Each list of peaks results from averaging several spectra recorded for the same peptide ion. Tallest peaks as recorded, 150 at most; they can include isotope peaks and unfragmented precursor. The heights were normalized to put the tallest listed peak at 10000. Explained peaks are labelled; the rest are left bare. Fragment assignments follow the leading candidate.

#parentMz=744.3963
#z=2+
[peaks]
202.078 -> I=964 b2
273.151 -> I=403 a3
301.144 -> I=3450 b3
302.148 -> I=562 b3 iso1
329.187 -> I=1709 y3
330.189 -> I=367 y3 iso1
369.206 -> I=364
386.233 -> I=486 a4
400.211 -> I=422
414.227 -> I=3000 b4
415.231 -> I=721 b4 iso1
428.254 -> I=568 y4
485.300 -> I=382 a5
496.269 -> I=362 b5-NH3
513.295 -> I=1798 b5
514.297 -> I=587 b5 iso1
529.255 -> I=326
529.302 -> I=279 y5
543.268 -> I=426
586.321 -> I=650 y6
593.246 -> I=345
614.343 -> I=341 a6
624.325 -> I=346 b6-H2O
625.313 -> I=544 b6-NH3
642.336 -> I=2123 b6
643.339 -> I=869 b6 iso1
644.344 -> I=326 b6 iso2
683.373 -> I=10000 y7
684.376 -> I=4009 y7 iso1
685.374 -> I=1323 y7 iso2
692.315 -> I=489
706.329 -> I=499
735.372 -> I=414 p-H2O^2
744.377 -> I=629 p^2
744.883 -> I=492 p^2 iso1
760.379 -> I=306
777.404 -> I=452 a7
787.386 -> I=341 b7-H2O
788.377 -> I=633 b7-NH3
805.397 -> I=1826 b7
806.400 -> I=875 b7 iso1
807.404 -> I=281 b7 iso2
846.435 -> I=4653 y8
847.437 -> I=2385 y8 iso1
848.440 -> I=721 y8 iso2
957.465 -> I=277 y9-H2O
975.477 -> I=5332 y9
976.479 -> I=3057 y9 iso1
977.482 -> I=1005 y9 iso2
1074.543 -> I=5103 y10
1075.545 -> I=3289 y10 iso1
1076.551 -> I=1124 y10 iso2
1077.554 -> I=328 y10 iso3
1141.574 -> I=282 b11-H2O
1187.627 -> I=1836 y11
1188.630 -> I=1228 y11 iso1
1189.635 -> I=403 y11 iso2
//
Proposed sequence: SNVIVEYPGTVPGR (very high)
Modified residues: none
Formula: C66H106N18O21
Calculated monoisotopic mass: 1486.7780 Da
Matched intensity: 96%
Bonds covered: 10 of 13
Residues the ladder does not order: S1-N2, P12-R14

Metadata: The sample was taken from Zea mays. Fragmentation method: CID.